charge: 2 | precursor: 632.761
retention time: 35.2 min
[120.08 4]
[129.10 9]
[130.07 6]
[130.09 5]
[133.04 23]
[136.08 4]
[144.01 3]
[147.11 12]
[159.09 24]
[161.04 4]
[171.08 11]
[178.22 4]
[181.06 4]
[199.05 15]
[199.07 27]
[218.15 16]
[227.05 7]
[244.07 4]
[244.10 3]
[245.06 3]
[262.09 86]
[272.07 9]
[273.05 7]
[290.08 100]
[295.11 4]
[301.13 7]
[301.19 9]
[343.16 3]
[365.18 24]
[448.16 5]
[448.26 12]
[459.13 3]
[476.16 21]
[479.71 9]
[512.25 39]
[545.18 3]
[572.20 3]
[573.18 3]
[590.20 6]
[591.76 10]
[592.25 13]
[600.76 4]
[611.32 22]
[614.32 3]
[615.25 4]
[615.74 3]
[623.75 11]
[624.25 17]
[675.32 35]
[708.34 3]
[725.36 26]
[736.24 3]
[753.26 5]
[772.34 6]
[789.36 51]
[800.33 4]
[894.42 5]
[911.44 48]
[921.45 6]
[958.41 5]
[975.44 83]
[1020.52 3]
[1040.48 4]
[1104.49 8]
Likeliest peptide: C(cam)EWNYFM(ox)AK [99%]
Formula: C57H77N13O16S2
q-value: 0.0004
Observed mass: 1263.507 Da
Residues whose order the peaks leave open: none
Annotation:
m/z 120.08: imm(F)
m/z 129.10: y1-H2O+
m/z 130.09: y1-NH3+
m/z 133.04: a1+
m/z 136.08: imm(Y)
m/z 147.11: y1+
m/z 159.09: imm(W)
m/z 218.15: y2+
m/z 262.09: a2+
m/z 272.07: b2-H2O+
m/z 290.08: b2+
m/z 295.11: FM(ox) internal
m/z 301.13: WN internal
m/z 301.19: y3-CH4SO+
m/z 365.18: y3+
m/z 448.16: a3+
m/z 448.26: y4-CH4SO+
m/z 476.16: b3+
m/z 479.71: y7-NH3++
m/z 512.25: y4+
m/z 573.18: b4-NH3+
m/z 590.20: b4+
m/z 600.76: precursor-CH4SO++
m/z 611.32: y5-CH4SO+
m/z 623.75: precursor-H2O++
m/z 624.25: precursor-NH3++
m/z 675.32: y5+
m/z 725.36: y6-CH4SO+
m/z 736.24: b5-NH3+
m/z 753.26: b5+
m/z 772.34: y6-NH3+
m/z 789.36: y6+
m/z 911.44: y7-CH4SO+
m/z 958.41: y7-NH3+
m/z 975.44: y7+
m/z 1040.48: y8-CH4SO+
m/z 1104.49: y8+

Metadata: Experimental condition: run type: standard; material: synthetic tryptic peptide pool. Instrument: Orbitrap Fusion ETD (fragmentation by HCD). Sample: chemically synthesised peptides.